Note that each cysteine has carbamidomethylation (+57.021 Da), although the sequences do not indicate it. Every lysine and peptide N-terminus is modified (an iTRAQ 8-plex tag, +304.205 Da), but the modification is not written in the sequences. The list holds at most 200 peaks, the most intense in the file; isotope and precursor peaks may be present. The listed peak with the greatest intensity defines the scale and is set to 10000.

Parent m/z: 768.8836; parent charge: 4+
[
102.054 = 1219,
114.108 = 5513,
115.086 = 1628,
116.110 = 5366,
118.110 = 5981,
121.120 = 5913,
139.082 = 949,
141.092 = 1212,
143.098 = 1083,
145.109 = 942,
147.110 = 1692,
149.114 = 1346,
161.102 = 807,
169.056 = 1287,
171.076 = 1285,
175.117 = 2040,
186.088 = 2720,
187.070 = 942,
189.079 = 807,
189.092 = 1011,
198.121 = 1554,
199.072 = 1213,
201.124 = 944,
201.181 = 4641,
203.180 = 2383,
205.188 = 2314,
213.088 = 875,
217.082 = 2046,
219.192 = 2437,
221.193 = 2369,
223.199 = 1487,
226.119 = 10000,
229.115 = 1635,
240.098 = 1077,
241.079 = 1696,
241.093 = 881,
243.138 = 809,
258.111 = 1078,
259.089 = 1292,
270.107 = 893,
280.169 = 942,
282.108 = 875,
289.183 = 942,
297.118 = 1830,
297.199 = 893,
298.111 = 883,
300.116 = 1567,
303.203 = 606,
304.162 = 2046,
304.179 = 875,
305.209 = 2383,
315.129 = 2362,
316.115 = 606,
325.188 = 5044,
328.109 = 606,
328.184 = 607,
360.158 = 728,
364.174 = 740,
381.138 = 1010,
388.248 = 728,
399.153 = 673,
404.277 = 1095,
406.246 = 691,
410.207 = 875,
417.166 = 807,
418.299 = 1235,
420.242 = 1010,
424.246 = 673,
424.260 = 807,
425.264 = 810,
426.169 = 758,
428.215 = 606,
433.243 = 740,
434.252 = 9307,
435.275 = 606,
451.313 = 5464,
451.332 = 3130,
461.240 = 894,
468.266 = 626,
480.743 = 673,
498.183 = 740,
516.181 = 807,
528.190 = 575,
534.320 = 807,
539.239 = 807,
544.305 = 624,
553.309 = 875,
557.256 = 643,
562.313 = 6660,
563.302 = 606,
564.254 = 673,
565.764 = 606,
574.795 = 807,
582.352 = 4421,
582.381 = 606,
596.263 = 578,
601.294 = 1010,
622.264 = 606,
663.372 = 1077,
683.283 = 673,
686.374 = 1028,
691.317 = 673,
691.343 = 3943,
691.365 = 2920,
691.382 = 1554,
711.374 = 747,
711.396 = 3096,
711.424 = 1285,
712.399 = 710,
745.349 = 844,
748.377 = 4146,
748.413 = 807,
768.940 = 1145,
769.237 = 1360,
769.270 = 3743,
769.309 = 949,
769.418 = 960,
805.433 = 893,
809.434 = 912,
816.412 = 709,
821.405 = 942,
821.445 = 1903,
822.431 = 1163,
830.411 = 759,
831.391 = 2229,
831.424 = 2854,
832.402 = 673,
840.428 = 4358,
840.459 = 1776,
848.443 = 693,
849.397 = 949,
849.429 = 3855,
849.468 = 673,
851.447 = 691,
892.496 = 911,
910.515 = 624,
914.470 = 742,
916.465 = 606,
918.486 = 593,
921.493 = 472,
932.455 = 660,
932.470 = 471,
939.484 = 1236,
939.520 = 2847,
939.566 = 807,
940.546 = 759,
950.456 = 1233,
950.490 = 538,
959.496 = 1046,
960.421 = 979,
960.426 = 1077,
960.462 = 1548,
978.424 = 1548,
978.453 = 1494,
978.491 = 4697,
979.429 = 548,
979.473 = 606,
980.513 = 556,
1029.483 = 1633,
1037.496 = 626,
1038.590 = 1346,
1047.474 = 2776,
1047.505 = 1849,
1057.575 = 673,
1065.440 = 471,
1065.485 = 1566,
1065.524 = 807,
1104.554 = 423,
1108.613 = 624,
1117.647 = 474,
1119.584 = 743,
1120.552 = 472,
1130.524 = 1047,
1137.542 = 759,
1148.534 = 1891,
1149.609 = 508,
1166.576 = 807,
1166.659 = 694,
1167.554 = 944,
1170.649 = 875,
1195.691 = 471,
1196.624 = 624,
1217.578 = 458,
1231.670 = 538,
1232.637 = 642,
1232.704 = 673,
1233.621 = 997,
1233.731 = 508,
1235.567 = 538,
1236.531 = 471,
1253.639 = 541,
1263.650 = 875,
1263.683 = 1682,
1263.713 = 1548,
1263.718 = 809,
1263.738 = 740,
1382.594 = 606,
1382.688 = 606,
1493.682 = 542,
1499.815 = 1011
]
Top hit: EQEGTESTSEEGQLPQVVEEMK 99%
Modifications: only the fixed ones
Formula: C114[13C]14H210N32[15N]2O50S
Error: -0.4 ppm
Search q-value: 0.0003
Protein: Non-specific serine/threonine protein kinase (TMEM132A, A0ABI7ZWD4)
Protein's organism: Felis catus
Interpreted peaks:
y1: 451.313
y2: 582.352
y3: 711.396
y4: 840.459
y5: 939.520
y6: 1038.590
y8: 1263.683
b1: 434.252
b2: 562.313
b3: 691.365
b4: 748.377
b5: 849.429
b6: 978.453
b7: 1065.485
b10: 1382.594
y4-H2O: 822.431
y5-H2O: 921.493
y7-NH3: 1149.609
b2-H2O: 544.305
b5-H2O: 831.424
b6-H2O: 960.462
b7-H2O: 1047.505
b8-H2O: 1148.534
b9-H2O: 1235.567
b9-NH3: 1236.531
a2: 534.320
a3: 663.372
a7: 1037.496
internal QEG-H2O: 297.118
internal QEG: 315.129
internal EEG: 316.115
internal PQV: 325.188
internal VVE: 328.184
internal EGQL: 428.215
Imm-E: 102.054
tag ion: 305.209
tag reporter: 114.108
tag reporter: 116.110
tag reporter: 118.110
tag reporter: 121.120
y3+i: 712.399

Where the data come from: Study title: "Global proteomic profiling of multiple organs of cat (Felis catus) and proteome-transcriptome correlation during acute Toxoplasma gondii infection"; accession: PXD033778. Biological source: Felis catus. Proteins were cut into peptides with trypsin. Instrument for these spectra: TripleTOF 5600.